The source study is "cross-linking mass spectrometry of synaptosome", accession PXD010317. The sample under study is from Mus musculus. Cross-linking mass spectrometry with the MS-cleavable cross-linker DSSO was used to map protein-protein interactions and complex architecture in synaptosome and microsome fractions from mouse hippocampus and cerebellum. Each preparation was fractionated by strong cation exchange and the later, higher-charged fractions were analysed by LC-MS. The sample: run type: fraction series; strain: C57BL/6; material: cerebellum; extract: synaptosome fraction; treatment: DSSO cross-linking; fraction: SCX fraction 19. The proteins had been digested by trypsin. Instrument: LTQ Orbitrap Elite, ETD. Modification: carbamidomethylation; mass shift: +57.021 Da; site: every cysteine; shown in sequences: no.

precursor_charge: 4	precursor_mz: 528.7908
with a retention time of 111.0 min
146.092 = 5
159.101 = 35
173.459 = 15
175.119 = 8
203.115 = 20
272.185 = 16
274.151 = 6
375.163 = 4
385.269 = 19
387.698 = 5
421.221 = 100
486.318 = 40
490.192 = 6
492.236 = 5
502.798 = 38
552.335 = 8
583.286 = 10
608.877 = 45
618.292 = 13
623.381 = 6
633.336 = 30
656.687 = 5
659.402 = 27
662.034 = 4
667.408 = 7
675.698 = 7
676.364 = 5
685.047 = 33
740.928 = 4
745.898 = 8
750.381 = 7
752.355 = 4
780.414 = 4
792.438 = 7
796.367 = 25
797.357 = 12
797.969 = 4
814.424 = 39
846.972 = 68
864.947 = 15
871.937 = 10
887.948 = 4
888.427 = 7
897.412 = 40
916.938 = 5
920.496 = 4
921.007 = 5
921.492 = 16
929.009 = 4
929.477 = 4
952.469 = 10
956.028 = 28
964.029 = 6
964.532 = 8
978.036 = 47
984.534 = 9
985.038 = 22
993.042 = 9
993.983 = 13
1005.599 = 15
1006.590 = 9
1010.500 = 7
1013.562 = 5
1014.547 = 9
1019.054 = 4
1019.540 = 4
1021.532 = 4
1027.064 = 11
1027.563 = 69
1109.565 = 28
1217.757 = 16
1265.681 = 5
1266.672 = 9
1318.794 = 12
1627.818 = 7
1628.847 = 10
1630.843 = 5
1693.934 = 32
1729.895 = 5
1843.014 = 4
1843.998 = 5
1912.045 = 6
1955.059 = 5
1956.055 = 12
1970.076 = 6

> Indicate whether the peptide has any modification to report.
No, none.

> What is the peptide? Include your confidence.
AGGAFDPYTLVRQPHTILR
P(correct): 0.99

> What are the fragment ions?
146.092 c2; 159.101 z1; 175.119 y1; 203.115 c3; 272.185 z2; 274.151 c4; 385.269 z3; 421.221 c5; 486.318 z4; 502.798 z8++; 552.335 z9++; 608.877 z10++; 623.381 z5; 633.336 c12++; 656.687 z17+++; 659.402 z11++; 675.698 z18+++; 740.928 z12++; 745.898 c14++; 796.367 c8; 814.424 c15++; 846.972 z14++; 864.947 c16++; 897.412 c9; 920.496 z15++; 921.492 c17++; 956.028 z16++; 978.036 c18++; 984.534 z17++; 1005.599 z8+H; 1010.500 c10; 1109.565 c11; 1217.757 z10+H; 1265.681 c12; 1318.794 z11+H; 1627.818 c15; 1693.934 z14+H; 1912.045 z16+H; 1955.059 c18